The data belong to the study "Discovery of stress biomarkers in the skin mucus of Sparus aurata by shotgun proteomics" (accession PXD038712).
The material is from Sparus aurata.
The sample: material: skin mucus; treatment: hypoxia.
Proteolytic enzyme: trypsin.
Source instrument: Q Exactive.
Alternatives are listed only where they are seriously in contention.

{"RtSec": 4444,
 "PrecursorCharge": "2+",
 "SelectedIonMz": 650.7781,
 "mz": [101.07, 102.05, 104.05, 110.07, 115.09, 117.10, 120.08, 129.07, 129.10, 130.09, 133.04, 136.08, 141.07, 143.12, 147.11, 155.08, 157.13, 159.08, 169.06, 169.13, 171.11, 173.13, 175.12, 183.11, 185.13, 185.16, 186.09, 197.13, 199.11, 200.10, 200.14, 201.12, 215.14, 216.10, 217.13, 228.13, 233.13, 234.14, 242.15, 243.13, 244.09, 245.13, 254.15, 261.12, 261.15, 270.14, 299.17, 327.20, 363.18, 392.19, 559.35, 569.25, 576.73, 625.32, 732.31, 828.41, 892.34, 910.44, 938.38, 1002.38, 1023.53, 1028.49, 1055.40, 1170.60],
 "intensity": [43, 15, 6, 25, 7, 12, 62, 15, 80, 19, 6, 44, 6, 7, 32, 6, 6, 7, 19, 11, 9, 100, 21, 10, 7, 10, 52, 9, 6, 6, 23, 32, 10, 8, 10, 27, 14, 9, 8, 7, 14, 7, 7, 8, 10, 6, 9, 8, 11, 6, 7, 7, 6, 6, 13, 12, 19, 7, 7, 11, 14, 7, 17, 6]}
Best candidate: GQLSNM[+15.9949]MMMNK
Assignment confidence: 0.40
Close rivals: GQLSNMM[+15.9949]MMNK (confidence 0.30); GQLSNMMM[+15.9949]MNK (confidence 0.25)
The fragments leave the site open.
Species: Sparus aurata
Explained peaks (first sequence): {"101.07": "Imm-Q", "104.05": "Imm-M", "129.10": "y(1)-H2O", "130.09": "y(1)-NH3", "147.11": "y(1)", "169.06": "b(2)-NH3", "186.09": "b(2)", "261.15": "y(2)", "299.17": "b(3)", "392.19": "y(3)", "892.34": "b(8)-NH3", "938.38": "y(8)-CH4SO", "1002.38": "y(8)"}